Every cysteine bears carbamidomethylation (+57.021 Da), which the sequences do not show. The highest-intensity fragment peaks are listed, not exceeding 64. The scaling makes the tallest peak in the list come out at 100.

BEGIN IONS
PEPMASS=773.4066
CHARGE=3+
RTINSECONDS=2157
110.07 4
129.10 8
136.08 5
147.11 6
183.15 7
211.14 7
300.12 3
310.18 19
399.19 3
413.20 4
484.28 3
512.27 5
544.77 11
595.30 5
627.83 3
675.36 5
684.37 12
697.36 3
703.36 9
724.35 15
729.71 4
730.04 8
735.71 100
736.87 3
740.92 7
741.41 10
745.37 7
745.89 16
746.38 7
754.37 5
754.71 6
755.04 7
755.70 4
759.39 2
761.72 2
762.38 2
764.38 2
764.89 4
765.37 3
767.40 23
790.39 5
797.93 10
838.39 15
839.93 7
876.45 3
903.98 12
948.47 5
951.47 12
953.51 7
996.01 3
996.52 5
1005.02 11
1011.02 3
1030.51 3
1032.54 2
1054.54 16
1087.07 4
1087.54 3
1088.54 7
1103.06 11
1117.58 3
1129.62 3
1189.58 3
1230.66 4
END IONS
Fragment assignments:
110.07,Imm-H
129.10,y1-H2O
136.08,Imm-Y
147.11,y1
183.15,a2
211.14,b2
300.12,int PSD
310.18,y2
399.19,int PSDV
413.20,b4
484.28,a5
512.27,b5
544.77,y9²⁺
595.30,y10²⁺
675.36,b12-H2O²⁺
684.37,b12²⁺
703.36,y18³⁺
724.35,y6
735.71,y19³⁺
740.92,b13²⁺
767.40,prec-H2O³⁺
790.39,y13²⁺
797.93,b14²⁺
838.39,y7
839.93,y14²⁺
903.98,y15²⁺
951.47,y8
953.51,y16²⁺
996.01,b18-H2O²⁺
996.52,b18-NH3²⁺
1005.02,b18²⁺
1011.02,y17²⁺
1054.54,y18²⁺
1088.54,y9
1103.06,y19²⁺
1129.62,b10
1189.58,y10
1230.66,b11
Potential peptides:
* IPSDVKVYNLTHLNPSTEYK [0.99]
Precursor neutral mass: 2317.198 Da

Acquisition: Sample details: run type: standard. Fragmentation mode: HCD. Sample: chemically synthesised peptides.